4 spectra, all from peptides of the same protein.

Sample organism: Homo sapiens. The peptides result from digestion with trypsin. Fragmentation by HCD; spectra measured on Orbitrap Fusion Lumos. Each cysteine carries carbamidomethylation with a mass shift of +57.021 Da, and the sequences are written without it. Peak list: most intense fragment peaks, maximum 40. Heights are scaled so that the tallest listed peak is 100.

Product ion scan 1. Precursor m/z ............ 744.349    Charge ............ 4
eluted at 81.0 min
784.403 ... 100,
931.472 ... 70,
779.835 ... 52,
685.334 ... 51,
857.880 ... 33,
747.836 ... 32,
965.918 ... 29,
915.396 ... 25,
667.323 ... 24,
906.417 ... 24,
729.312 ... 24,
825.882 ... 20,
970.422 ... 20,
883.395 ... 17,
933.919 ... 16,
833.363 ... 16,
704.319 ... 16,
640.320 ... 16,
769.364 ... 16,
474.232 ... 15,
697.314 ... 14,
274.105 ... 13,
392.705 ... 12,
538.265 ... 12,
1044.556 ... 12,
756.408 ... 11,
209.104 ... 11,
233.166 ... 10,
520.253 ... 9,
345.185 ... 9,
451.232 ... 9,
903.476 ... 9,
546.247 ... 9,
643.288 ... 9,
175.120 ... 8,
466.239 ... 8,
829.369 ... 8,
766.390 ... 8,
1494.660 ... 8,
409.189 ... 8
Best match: HAELSFVFLTDGVTGN[+0.9840]DSLHESAHSM[+15.9949]R
Conf.: very strong, 98%
Not ruled out: none
Ions assigned: 175.120 y1 | 209.104 b2 | 274.105 int(TDG) | 392.705 b7++ | 409.189 y3 | 451.232 b4 | 466.239 b8++ | 520.253 b5-H2O | 538.265 b5 | 546.247 y4 | 640.320 y6-CH4SO | 643.288 y11++ | 667.323 b6-H2O | 685.334 b6 | 697.314 y13-CH4SO++ | 704.319 y6 | 729.312 y13++ | 747.836 y14-CH4SO++ | 756.408 a7 | 766.390 b7-H2O | 769.364 y7-CH4SO | 779.835 y14++ | 784.403 b7 | 825.882 y16-CH4SO++ | 829.369 y15++ | 833.363 y7 | 857.880 y16++ | 883.395 y17-CH4SO++ | 903.476 a8 | 906.417 y8-CH4SO | 915.396 y17++ | 931.472 b8 | 933.919 y18-CH4SO++ | 965.918 y18++ | 970.422 y8 | 1044.556 b9 | 1494.660 y14-CH4SO

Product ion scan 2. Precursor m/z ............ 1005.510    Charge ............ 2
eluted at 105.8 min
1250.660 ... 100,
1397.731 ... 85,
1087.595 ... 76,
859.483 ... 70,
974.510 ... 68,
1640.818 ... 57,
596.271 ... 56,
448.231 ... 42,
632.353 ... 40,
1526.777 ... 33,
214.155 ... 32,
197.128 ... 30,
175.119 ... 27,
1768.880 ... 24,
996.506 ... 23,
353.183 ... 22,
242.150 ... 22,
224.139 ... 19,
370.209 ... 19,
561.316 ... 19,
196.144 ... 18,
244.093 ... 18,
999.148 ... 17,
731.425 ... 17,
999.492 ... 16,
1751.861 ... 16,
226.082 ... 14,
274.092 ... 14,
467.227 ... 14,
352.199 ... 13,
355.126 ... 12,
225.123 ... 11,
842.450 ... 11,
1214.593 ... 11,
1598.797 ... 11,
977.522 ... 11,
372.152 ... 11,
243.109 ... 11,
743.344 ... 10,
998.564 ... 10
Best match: QLQNEFYLDQVALSWR
Conf.: very strong, 99%
Not ruled out: none
Ions assigned: 175.119 y1 | 214.155 a2 | 224.139 b2-H2O | 225.123 b2-NH3 | 226.082 int(NE-H2O) | 242.150 b2 | 243.109 int(QN) | 244.093 int(NE) | 352.199 b3-H2O | 353.183 b3-NH3 | 370.209 b3 | 372.152 int(QNE) | 448.231 y3 | 467.227 b4-NH3 | 561.316 y4 | 596.271 b5-NH3 | 632.353 y5 | 731.425 y6 | 743.344 b6-NH3 | 842.450 y7-NH3 | 859.483 y7 | 974.510 y8 | 996.506 p-H2O++ | 1087.595 y9 | 1250.660 y10 | 1397.731 y11 | 1526.777 y12 | 1640.818 y13 | 1751.861 y14-NH3 | 1768.880 y14

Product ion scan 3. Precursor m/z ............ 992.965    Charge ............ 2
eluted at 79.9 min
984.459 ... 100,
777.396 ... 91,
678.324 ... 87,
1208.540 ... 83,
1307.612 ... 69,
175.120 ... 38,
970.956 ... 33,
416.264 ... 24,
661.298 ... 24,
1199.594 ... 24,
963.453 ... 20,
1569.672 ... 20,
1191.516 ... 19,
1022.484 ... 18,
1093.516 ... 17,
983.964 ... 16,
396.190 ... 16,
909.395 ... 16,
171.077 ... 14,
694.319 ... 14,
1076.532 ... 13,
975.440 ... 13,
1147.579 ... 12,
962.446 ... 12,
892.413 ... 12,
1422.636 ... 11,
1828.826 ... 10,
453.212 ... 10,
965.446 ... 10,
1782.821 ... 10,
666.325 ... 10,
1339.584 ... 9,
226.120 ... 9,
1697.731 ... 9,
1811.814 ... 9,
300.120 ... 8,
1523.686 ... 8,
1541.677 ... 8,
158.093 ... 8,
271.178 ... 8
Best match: RGTFTDCALAN[+0.9840]MTEQIR
Conf.: very strong, 99%
Not ruled out: none
Ions assigned: 158.093 y1-NH3 | 175.120 y1 | 271.178 y2-NH3 | 416.264 y3 | 661.298 b6-NH3 | 678.324 b6 | 777.396 y6 | 892.413 y7 | 909.395 b8 | 963.453 y8 | 983.964 p-H2O++ | 984.459 p-NH3++ | 1022.484 b9 | 1076.532 y9 | 1093.516 b10 | 1147.579 y10 | 1191.516 b11-NH3 | 1208.540 b11 | 1307.612 y11 | 1339.584 b12 | 1422.636 y12 | 1523.686 y13 | 1541.677 a14 | 1569.672 b14 | 1697.731 b15 | 1811.814 y16-NH3 | 1828.826 y16

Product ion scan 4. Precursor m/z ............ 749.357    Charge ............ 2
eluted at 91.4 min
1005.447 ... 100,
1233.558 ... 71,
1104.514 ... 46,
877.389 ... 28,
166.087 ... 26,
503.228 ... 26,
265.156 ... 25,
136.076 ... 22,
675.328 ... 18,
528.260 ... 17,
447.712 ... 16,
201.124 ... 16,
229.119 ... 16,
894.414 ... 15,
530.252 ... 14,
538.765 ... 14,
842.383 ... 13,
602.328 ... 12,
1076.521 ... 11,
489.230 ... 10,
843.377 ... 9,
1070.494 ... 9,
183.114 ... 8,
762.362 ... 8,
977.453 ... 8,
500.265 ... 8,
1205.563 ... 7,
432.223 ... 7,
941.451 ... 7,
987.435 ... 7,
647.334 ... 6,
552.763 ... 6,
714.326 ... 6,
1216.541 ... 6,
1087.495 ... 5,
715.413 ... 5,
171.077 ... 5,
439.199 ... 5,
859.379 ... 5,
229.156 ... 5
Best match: YGGLHFSDQVEVF
Conf.: very strong, 99%
Not ruled out: none
Ions assigned: 136.076 Y immonium | 166.087 y1 | 201.124 int(VE-CO) | 229.119 int(VE) | 265.156 y2 | 439.199 b8++ | 500.265 a5 | 503.228 b9++ | 528.260 b5 | 552.763 b10++ | 647.334 a6 | 675.328 b6 | 762.362 b7 | 859.379 b8-H2O | 877.389 b8 | 977.453 a9 | 987.435 b9-H2O | 1005.447 b9 | 1076.521 a10 | 1087.495 b10-NH3 | 1104.514 b10 | 1205.563 a11 | 1216.541 b11-NH3 | 1233.558 b11

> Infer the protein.
Collagen alpha-2(VI) chain (COL6A2, P12110).

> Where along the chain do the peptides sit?
QLQNEFYLDQVALSWR (80-95), YGGLHFSDQVEVF (96-108), RGTFTDCALANMTEQIR (130-146), HAELSFVFLTDGVTGNDSLHESAHSMR (939-965).

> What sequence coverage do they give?
73 of its 1019 residues (7%).